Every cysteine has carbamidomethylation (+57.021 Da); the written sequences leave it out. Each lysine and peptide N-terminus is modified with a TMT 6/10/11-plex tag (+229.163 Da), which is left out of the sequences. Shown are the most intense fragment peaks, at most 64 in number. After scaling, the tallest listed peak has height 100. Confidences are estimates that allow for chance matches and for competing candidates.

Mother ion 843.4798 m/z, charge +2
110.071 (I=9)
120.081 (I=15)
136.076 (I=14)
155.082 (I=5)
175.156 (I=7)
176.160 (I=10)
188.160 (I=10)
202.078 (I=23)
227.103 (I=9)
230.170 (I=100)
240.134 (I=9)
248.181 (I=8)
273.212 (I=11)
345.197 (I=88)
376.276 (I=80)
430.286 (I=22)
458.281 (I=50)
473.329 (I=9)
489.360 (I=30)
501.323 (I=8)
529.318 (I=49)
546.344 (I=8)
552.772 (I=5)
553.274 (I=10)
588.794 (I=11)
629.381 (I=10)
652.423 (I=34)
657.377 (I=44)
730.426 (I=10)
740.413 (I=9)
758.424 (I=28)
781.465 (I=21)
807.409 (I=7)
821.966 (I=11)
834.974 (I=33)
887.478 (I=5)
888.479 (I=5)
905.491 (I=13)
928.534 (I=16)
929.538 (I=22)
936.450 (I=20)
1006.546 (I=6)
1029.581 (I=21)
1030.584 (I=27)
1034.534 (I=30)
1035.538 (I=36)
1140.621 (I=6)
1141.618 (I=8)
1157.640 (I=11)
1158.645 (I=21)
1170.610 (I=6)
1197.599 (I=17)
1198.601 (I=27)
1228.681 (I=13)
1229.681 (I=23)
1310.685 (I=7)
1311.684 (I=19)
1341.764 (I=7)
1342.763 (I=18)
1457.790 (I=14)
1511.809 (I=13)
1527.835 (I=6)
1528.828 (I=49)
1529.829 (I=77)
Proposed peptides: {"DLAQTFEYLK": "secure"}
PTMs: only the fixed ones
Elemental formula: C73[13C]8H126N14[15N]2O22
Calculated mass: 1684.9442 Da
Mass error: +0.5 ppm
From protein: tRNA (guanosine(18)-2'-O)-methyltransferase (trmH, A0AAD0YZF9)
Position in protein: 5-14
Neutral mass: 1684.945 Da
Stretches of unproven order: none
Annotated peaks: 120.081 is imm F, 136.076 is imm Y, 230.170 is cleaved tag, 345.197 is b1, 376.276 is y1, 430.286 is a2, 458.281 is b2, 489.360 is y2, 501.323 is a3, 529.318 is b3, 629.381 is a4, 652.423 is y3, 657.377 is b4, 730.426 is a5, 740.413 is b5-H2O, 758.424 is b5, 781.465 is y4, 887.478 is b6-H2O, 888.479 is b6-H2O isotope, 905.491 is b6, 928.534 is y5, 1006.546 is a7, 1029.581 is y6, 1030.584 is y6 isotope, 1034.534 is b7, 1035.538 is b7 isotope, 1140.621 is y7-NH3, 1141.618 is y7-NH3 isotope, 1157.640 is y7, 1197.599 is b8, 1228.681 is y8, 1310.685 is b9, 1341.764 is y9

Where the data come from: Taxon: Chryseobacterium sp. P567. Experimental condition: strain: WX1; material: cells; time: 24 h; medium: doxycycline degradation medium. The peptides result from digestion with trypsin. The spectra come from Orbitrap Exploris 480, and fragmentation was by HCD.